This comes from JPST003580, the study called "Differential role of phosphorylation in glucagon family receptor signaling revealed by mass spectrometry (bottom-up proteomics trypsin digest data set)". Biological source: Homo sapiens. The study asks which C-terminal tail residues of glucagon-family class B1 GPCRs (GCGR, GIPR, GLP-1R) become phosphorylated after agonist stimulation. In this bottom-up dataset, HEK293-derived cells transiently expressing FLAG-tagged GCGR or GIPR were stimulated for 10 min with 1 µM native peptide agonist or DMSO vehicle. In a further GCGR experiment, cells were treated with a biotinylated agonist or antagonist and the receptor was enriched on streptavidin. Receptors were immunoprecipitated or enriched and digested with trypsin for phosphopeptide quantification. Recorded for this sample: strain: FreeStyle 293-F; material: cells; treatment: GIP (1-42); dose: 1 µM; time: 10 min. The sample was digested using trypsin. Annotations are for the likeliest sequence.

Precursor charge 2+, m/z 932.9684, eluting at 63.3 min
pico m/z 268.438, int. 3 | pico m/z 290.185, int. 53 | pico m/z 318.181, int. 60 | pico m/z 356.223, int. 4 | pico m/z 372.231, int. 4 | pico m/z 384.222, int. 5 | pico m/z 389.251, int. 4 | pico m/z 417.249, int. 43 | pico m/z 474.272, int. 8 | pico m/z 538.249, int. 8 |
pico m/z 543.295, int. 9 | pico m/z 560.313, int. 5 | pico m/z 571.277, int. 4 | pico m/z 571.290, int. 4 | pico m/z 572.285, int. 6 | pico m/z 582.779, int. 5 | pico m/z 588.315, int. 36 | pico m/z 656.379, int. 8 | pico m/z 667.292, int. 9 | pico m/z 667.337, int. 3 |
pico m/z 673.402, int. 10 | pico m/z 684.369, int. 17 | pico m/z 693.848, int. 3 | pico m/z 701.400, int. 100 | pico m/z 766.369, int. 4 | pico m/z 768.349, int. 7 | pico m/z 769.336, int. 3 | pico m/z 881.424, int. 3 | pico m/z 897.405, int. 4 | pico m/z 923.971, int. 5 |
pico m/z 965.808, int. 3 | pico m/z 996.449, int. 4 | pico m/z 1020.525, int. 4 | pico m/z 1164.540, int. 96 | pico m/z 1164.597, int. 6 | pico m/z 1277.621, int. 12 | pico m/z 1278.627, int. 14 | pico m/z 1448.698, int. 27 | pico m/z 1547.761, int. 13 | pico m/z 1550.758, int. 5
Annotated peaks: 701.400 = b6; 1164.540 = y10; 318.181 = b2; 290.185 = a2; 417.249 = b3; 588.315 = b5; 1448.698 = y13; 684.369 = b6-NH3; 1278.627 = y11 M+1; 1547.761 = y14; 1277.621 = y11; 673.402 = a6; 667.292 = y5; 538.249 = y4; 474.272 = b4; 768.349 = y6; 384.222 = int VGNL; 923.971 = p-H2O++; 582.779 = y10++; 389.251 = a3; 996.449 = y8; 571.290 = b5-NH3; 881.424 = y7
Assignment: (cam)-LFVGNLPADITEDEFK (confidence 75%)